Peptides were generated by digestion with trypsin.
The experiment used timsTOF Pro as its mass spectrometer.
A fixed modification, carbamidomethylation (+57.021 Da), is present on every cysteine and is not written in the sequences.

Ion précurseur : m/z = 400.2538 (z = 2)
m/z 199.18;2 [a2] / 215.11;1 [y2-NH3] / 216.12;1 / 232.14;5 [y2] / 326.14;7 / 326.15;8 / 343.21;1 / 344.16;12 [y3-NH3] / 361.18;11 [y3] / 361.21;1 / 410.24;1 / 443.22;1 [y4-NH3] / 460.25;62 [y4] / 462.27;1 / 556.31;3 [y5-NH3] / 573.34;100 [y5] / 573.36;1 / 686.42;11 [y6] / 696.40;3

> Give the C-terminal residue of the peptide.
Arginine, R.

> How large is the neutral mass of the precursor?
The expression (m/z − 1.00728) × 2 evaluates to 798.493 Da.

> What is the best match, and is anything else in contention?
LLIVEGR (secure, 99%)

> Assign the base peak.
The signal at m/z 573.34 is annotated y5: the last 5 residues (IVEGR), charge 1+.

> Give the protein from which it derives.
6,7-dimethyl-8-ribityllumazine synthase 2 (ribH2, Q9A8J4), residues 8 to 14.